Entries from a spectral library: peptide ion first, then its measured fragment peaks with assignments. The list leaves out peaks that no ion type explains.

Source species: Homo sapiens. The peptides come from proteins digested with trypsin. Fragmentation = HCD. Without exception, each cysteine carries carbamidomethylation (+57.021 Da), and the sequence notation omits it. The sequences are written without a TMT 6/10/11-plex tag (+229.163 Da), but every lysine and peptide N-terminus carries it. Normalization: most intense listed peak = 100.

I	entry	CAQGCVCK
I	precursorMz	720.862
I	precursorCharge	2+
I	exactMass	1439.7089
m/z          Abund [%]    label
======================================
230.1704     100          intact tag
362.2061     19           a1
376.2759     6            y1
390.2011     28           b1
461.2390     15           b2
536.3083     21           y2
589.2965     23           b3
635.3737     4            y3
646.3195     4            b4
712.3478     6            prec-NH3++
778.3547     5            a5
795.4033     7            y4
806.3483     16           b5
852.4262     13           y5
905.4136     12           b6
980.4827     4            y6
1051.5236    11           y7
Reliability: 99%

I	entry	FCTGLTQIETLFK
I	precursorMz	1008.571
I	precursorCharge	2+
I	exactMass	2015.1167
m/z          Abund [%]    label
======================================
101.0716     2            immonium Q
120.0812     10           immonium F
230.1137     5            internal TQ
230.1704     100          intact tag
243.1341     4            internal IE
319.1073     2            internal CTG
349.2439     14           a1
376.2758     34           y1
377.2386     15           b1
509.2753     6            a2
523.3447     23           y2
537.2705     14           b2
610.3232     5            a3
636.4291     9            y3
638.3176     6            b3
695.3386     18           b4
737.4755     14           y4
780.4280     11           a5
808.4227     18           b5
866.5189     11           y5
909.4698     16           b6
979.6006     8            y6
1019.5204    4            b7-H2O
1037.5287    15           b7
1107.6591    2            y7
1150.6140    8            b8
1208.7079    7            y8
1279.6581    9            b9
1380.7021    6            b10
1493.7852    2            b11
Reliability: 99%

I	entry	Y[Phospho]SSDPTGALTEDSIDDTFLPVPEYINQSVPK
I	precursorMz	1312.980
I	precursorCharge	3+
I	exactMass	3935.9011
m/z          Abund [%]    label
======================================
120.0809     4            immonium F
169.1333     6            internal PV-CO
197.1282     4            internal PV
199.1074     4            internal PT
211.1439     3            internal LP
227.1022     17           internal PE
230.1698     8            intact tag
231.0973     2            internal TE
243.1084     3            internal NQ
314.0979     5            internal EDS-H2O
332.1083     4            internal EDS
346.1241     2            internal TED
376.2750     8            y1
390.1652     19           internal PEY
423.2228     2            internal PVPE
473.1999     3            b1
473.3278     100          y2
503.2491     6            internal PEYI
572.3959     9            y3
586.2863     2            internal PVPEY
617.2912     3            internal PEYIN
647.2595     2            b3
659.4277     14           y4
702.3892     6            y10++
744.2785     2            b4-H2O
745.3519     4            internal PEYINQ
762.2898     39           b4
787.4868     5            y5
901.5291     13           y6
942.3809     3            b6-H2O
960.3903     3            b6
999.4008     2            b7-H2O
1014.6126    4            y7
1017.4132    3            b7
1060.4500    3            a8
1088.4476    12           b8
1177.6703    3            y8
1201.5319    9            b9
1284.5697    3            b10-H2O
1403.7714    9            y10
1431.6168    2            b11
1546.6472    2            b12
1599.8912    6            y12
Reliability: 99%